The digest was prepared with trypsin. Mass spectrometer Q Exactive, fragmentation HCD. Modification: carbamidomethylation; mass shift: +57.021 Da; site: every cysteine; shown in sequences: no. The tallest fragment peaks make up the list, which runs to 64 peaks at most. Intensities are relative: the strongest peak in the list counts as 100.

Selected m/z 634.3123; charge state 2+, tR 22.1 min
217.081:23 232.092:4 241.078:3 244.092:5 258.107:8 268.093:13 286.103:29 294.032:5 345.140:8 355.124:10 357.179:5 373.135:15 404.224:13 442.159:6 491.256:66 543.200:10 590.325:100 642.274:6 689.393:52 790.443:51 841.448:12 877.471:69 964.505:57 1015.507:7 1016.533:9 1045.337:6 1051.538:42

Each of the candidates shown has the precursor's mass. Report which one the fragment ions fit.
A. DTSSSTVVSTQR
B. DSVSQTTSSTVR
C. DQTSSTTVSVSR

Result: A, DTSSSTVVSTQR. Ion types: b and y; matched: 9 for A, 0 for B and 2 for C.

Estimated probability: 99%
Peak identities: 217.081 -> b2 | 286.103 -> b3-H2O | 373.135 -> b4-H2O | 404.224 -> y3 | 491.256 -> y4 | 590.325 -> y5 | 689.393 -> y6 | 790.443 -> y7 | 877.471 -> y8 | 964.505 -> y9 | 1051.538 -> y10